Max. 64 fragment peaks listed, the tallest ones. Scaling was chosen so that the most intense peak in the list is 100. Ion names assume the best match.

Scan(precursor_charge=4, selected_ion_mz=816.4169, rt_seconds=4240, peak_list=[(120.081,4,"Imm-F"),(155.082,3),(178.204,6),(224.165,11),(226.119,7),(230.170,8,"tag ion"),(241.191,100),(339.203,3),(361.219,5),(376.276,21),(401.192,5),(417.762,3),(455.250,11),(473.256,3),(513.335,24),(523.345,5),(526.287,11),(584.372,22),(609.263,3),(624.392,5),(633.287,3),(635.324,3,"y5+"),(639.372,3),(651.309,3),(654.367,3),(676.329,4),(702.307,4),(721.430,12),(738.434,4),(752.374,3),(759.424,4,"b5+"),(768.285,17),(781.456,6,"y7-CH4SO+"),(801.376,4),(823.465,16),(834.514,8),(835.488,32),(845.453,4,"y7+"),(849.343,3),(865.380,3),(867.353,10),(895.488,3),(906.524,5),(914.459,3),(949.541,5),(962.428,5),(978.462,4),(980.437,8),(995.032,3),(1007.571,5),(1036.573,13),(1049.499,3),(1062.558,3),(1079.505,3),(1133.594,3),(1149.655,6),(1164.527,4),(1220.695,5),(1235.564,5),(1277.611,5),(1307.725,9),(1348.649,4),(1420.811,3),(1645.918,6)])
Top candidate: (+229.16)-DFPGIYTTINAHQWSETVQPIM(+15.99)EALR
Match confidence: 0.60
Measured neutral mass: 3261.638 Da

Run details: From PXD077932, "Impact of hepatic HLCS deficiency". Derived from Mus musculus. enzyme=trypsin. Acquired on Orbitrap Fusion Lumos with HCD.